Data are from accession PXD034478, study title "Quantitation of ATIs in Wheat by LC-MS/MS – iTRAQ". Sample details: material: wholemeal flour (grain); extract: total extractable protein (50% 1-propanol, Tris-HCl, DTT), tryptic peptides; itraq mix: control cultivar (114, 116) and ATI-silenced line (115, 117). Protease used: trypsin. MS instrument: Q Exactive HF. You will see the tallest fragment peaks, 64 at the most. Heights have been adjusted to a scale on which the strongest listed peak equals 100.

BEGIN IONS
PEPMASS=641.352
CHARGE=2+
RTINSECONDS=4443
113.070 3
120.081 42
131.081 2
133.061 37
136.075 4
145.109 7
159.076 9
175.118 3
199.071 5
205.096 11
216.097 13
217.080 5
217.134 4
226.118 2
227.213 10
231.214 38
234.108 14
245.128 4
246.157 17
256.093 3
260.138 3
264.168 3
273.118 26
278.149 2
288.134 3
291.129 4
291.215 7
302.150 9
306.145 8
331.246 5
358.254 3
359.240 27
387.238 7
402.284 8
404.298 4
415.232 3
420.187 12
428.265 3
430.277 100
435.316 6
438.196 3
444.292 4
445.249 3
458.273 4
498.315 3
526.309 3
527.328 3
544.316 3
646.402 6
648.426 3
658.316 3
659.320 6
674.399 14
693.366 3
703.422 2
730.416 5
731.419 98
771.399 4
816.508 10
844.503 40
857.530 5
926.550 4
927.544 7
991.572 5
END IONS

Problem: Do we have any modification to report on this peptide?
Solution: Yes. Mods: an iTRAQ 4-plex tag on the N-terminus.

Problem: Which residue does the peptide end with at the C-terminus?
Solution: Asparagine (N).

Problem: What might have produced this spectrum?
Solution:
1. (+144.10)-TIAPFGIFGTN, probability 0.99

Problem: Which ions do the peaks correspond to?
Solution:
| m/z | ion |
|---|---|
| 430.277 | b3 |
| 731.419 | b6 |
| 120.081 | F immonium |
| 844.503 | b7 |
| 133.061 | y1 |
| 359.240 | b2 |
| 273.118 | y3-H2O |
| 246.157 | b1 |
| 674.399 | b5 |
| 234.108 | y2 |
| 216.097 | y2-H2O |
| 420.187 | y4-H2O |
| 205.096 | internal FG |
| 816.508 | a7 |
| 302.150 | internal PFG |
| 159.076 | internal GT |
| 402.284 | a3 |
| 306.145 | internal FGT |
| 145.109 | intact tag |
| 646.402 | a5 |
| 991.572 | b8 |
| 331.246 | a2 |
| 217.080 | y2-NH3 |
| 217.134 | internal PF-CO |
| 291.129 | y3 |
| 245.128 | internal PF |
| 438.196 | y4 |
| 415.232 | internal PFGI |
| 527.328 | b4 |
| 288.134 | internal FGT-H2O |
| 703.422 | a6 |
| 131.081 | internal GT-CO |

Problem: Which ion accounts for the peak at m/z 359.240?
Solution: m/z 359.240 corresponds to b2, i.e. the first 2 residues (TI), charge 1+.